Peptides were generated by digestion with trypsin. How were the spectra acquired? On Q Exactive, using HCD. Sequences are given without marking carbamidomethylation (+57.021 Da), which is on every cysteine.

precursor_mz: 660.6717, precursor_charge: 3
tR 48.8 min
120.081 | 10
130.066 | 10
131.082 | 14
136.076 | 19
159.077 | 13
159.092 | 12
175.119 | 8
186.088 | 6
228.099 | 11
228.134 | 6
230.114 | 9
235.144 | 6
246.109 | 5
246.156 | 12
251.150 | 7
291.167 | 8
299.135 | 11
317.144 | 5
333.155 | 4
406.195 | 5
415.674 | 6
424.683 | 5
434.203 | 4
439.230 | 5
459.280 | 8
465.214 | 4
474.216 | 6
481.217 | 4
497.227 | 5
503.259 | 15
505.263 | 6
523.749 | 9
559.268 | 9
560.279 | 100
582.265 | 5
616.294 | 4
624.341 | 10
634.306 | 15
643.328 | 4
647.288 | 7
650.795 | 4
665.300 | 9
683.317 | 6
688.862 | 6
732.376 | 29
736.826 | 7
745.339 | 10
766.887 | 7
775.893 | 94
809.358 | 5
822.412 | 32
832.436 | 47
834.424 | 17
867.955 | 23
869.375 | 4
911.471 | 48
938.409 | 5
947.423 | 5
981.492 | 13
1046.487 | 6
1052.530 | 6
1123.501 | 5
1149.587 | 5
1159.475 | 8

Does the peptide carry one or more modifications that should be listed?
None.

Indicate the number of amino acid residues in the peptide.
Peptide length = 19 residues.

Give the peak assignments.
a2 = 131.082 | b2 = 159.077 | y1 = 175.119 | b3-18 = 228.099 | internal ASA = 230.114 | b3 = 246.109 | b4-18 = 299.135 | b4 = 317.144 | y8^2 = 459.280 | y11^2 = 624.341 | y12^2 = 688.862 | y13^2 = 732.376 | y14-18^2 = 766.887 | y14^2 = 775.893 | y15^2 = 832.436 | y16^2 = 867.955 | y17^2 = 911.471

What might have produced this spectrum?
SASALSSEQSDRLASTLTR (0.99)

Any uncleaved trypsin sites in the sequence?
The count is 1, after R12.

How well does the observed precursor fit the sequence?
Taking 660.6713 as the calculated m/z, the error equals +0.7 ppm.

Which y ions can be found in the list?
y1, y8, y11, y12, y13, y14, y15, y16 and y17.